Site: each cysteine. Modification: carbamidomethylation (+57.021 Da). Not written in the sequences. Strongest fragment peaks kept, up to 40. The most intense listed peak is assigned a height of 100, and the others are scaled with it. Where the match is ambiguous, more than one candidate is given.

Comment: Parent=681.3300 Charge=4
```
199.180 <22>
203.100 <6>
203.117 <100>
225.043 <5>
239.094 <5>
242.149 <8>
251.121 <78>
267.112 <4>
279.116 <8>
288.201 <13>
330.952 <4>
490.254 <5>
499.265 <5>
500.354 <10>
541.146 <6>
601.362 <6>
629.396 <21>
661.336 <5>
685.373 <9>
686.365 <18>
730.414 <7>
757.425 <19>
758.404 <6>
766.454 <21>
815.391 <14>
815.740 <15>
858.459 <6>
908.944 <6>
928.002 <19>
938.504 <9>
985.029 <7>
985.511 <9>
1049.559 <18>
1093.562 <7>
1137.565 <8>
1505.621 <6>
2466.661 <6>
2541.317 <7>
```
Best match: FMGNSSEDALDRELAFGDHELVIR selected as M+1
Conf.: 90%
PTMs: none
Calculated mass: 2720.2864 Da
Protein match: Sodium/hydrogen exchanger 6 (SLC9A6, Q92581)
Taxon: Homo sapiens
Neutral mass: 2721.291 Da (M+1 peak)
Residues whose order the peaks leave open: F1-M2, G3-F16, G17-D18, L21-V22, I23-R24
Ion assignments:
251.121 a2
279.116 b2
288.201 y2
500.354 y4
629.396 y5
766.454 y6
938.504 y8

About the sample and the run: The sample was obtained from Homo sapiens. Recorded for this sample: material: cultured cells; fraction: HILIC fraction 12. enzyme=trypsin. The peptide ions were fragmented by HCD.